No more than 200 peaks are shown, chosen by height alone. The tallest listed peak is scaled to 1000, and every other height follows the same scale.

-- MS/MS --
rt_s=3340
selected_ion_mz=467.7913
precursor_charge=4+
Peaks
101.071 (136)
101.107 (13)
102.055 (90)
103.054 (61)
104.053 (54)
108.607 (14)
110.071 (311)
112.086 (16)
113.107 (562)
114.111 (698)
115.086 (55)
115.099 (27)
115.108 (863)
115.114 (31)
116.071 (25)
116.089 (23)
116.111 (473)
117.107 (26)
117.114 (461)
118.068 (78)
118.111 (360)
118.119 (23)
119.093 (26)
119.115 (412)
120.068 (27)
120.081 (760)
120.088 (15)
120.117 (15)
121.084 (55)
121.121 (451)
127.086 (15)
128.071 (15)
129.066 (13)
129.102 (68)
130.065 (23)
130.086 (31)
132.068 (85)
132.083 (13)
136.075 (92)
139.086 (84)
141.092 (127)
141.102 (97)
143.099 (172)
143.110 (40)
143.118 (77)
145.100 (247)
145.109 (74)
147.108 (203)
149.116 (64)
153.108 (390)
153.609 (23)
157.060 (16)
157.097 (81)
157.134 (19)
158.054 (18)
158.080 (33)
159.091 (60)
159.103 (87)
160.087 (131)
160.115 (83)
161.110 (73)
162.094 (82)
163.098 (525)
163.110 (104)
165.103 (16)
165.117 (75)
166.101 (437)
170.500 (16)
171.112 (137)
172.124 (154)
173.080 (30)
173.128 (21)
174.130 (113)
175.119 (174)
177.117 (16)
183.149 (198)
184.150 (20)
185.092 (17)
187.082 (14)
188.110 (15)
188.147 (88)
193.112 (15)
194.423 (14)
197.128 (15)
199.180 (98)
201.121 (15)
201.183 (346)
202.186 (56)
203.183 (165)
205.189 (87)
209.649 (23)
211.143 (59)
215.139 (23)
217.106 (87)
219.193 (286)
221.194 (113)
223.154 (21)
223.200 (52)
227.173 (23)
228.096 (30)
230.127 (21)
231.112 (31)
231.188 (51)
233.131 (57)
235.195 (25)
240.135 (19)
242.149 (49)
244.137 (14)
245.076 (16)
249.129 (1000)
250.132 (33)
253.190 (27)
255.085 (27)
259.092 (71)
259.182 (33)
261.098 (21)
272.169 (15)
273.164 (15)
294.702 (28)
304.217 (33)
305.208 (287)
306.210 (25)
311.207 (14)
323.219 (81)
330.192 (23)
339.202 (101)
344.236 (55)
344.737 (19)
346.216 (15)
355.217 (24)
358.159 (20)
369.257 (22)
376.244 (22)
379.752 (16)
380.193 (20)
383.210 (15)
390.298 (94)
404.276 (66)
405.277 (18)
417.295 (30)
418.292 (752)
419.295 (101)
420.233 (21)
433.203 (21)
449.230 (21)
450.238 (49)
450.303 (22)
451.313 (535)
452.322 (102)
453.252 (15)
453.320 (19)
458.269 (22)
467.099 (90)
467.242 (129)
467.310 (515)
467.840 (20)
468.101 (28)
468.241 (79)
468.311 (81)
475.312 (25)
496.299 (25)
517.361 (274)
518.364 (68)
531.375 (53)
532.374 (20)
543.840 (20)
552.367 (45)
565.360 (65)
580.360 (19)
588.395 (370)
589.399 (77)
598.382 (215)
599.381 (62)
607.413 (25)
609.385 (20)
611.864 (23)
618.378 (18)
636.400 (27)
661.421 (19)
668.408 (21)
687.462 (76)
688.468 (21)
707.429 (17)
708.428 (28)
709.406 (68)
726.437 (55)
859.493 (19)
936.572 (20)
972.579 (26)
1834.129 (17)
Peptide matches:
* (itraq8)-IVAVASSPLQFK(itraq8) | confident, 99%
Chemical formula: C73[13C]14H146N20[15N]2O22
Calculated monoisotopic mass: 1867.1392 Da
Share of listed intensity explained: 40%
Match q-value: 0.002
Observed mass: 1867.136 Da
Residues the ladder does not order: A5-S7, P8-L9
Annotation:
m/z 101.071: imm(Q)
m/z 113.107: tag reporter
m/z 114.111: tag reporter
m/z 115.108: tag reporter
m/z 115.114: tag reporter
m/z 116.111: tag reporter
m/z 117.107: tag reporter
m/z 117.114: tag reporter
m/z 118.111: tag reporter
m/z 118.119: tag reporter
m/z 119.115: tag reporter
m/z 120.117: tag reporter
m/z 121.121: tag reporter
m/z 242.149: int. AVA
m/z 305.208: tag ion
m/z 306.210: tag ion iso1
m/z 339.202: int. PLQ
m/z 390.298: a1
m/z 418.292: b1
m/z 419.295: b1 iso1
m/z 451.313: y1
m/z 517.361: b2
m/z 518.364: b2 iso1
m/z 588.395: b3
m/z 589.399: b3 iso1
m/z 598.382: y2
m/z 599.381: y2 iso1
m/z 687.462: b4
m/z 688.468: b4 iso1
m/z 708.428: y3-H2O
m/z 709.406: y3-NH3
m/z 726.437: y3
m/z 936.572: y5

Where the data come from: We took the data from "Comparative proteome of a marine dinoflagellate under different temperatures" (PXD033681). Material from Prorocentrum donghaiense was analysed. Proteins were subjected to digestion with trypsin. Fragmentation by HCD; spectra measured on Q Exactive.